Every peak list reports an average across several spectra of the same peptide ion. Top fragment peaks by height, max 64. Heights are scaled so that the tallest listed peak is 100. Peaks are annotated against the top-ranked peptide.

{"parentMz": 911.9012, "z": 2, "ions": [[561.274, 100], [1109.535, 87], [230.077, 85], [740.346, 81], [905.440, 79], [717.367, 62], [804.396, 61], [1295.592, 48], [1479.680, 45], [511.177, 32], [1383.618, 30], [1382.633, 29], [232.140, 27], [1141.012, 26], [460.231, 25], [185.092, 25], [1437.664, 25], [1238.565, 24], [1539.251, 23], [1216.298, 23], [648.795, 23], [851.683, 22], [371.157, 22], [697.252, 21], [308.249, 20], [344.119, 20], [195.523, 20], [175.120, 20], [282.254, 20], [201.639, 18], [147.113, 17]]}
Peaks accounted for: 175.120 y1 | 185.092 internal PS | 230.077 b2 | 232.140 y2 | 344.119 b3 | 371.157 internal PSGE | 460.231 y4 | 511.177 b5-17 | 561.274 y5 | 697.252 b7-17 | 717.367 y7 | 740.346 y15(2+) | 804.396 y8 | 905.440 y9 | 1109.535 y11 | 1238.565 y12 | 1295.592 y13 | 1382.633 y14 | 1383.618 y14+i | 1479.680 y15
Peptide candidates:
1. (cm)-NGNPSGEGFTSGVTNNGR (0.99)
PTMs: carboxymethylation on the N-terminus; Formula: C72H111N25O31; Cleavages seen: 13 of 17

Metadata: The sample was sourced from Escherichia coli. Note that fragmentation was by HCD.